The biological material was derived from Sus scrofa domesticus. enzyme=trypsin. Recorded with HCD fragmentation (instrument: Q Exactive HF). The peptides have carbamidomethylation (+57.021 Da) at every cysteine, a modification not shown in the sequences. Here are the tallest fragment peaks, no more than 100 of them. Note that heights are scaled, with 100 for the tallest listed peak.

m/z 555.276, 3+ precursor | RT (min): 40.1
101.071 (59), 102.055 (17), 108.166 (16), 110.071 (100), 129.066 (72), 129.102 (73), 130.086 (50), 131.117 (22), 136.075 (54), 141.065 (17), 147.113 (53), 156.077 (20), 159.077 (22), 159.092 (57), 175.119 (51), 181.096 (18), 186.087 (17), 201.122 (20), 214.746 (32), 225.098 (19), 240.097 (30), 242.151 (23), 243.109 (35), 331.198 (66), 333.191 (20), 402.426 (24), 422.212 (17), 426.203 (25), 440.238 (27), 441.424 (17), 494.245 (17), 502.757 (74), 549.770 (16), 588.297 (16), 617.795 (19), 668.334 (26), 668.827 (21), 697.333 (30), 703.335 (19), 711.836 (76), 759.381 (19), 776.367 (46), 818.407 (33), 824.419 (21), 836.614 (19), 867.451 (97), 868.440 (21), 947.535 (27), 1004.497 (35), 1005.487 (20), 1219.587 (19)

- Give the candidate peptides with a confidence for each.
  {"GALSTTEHGLEQHQR": 0.99}

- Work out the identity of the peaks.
  a2 at 101.071, imm. E at 102.055, imm. H at 110.071, b2 at 129.066, y1 at 175.119, internal-LS at 201.122, b3 at 242.151, y3 at 440.238, y8-NH3^2+ at 494.245, y8^2+ at 502.757, y10^2+ at 617.795, y11^2+ at 668.334, y5 at 697.333, y12-NH3^2+ at 703.335, y12^2+ at 711.836, y13-H2O^2+ at 759.381, y7 at 867.451, y8 at 1004.497

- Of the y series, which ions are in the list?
  y1, y3, y5, y7, y8, y10, y11 and y12.